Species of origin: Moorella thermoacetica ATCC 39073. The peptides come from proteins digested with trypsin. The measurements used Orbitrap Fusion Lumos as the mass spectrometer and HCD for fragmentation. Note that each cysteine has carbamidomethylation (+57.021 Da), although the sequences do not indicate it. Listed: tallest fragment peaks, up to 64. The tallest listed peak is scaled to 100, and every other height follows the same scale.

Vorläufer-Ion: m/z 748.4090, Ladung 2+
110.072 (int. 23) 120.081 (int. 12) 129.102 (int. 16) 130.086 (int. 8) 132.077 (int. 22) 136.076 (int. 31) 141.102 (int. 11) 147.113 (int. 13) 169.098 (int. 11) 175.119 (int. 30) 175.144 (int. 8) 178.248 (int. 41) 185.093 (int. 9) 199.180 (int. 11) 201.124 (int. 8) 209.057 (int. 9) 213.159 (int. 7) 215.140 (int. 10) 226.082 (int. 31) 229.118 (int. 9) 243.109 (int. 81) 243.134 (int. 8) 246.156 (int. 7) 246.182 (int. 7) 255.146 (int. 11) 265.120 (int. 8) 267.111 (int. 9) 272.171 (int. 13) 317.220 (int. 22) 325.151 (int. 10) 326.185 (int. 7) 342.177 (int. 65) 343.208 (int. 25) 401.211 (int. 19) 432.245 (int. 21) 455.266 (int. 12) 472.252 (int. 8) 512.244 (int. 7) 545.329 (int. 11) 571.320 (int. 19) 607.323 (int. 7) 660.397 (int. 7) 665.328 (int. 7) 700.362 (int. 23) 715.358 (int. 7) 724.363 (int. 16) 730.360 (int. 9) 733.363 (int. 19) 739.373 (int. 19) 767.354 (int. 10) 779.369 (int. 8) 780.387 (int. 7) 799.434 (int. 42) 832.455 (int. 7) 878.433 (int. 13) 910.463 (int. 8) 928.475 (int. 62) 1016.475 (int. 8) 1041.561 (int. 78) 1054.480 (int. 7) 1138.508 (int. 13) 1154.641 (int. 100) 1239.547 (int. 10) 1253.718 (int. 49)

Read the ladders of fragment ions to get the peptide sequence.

The precursor's neutral mass is 1494.803 Da, given m/z 748.4090 and charge 2+.

y ladder, read from the C-terminal end, beginning with water plus a proton (19.018):
y1 175.119: +156.101 = R
y2 272.171: +97.052 = P
y3 343.208: +71.037 = A
y4 472.252: +129.044 = E
y5 571.320: +99.068 = V
y6 700.362: +129.042 = E
y7 799.434: +99.072 = V
y8 928.475: +129.041 = E
y9 1041.561: +113.086 = L/I
y10 1154.641: +113.080 = L/I
y11 1253.718: +99.077 = V
What is left from the last y ion to MH+: 242.09 = a gap that may be N + Q (this step gives no order)

b ions, from the N-terminus, starting at a proton (1.007):
b2 243.109: +242.102 = a gap that may be N + Q (this step gives no order)
b3 342.177: +99.068 = V
b4 455.266: +113.089 = L/I

Putting the steps together: [242.102]VLLEVEVEAPR. This is not a full sequence. L stands for leucine or isoleucine, which have the same mass.

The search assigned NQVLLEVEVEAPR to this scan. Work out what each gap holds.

242.102 Da is NQ, whose residues add up to 242.102.
The whole peptide comes to 1494.804 Da, against 1494.803 measured.

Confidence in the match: 99%
Peak annotations:
141.102 int(AP-CO)
169.098 int(AP)
175.119 y_1
201.124 int(EV-CO)
213.159 int(VL)
215.140 int(LE-CO)
226.082 b_2-NH3
229.118 int(EV)
243.109 b_2
243.134 int(LE)
255.146 y_2-NH3
272.171 y_2
325.151 b_3-NH3
326.185 y_3-NH3
342.177 b_3
343.208 y_3
455.266 b_4
472.252 y_4
571.320 y_5
700.362 y_6
799.434 y_7
910.463 y_8-H2O
928.475 y_8
1041.561 y_9
1154.641 y_10
1253.718 y_11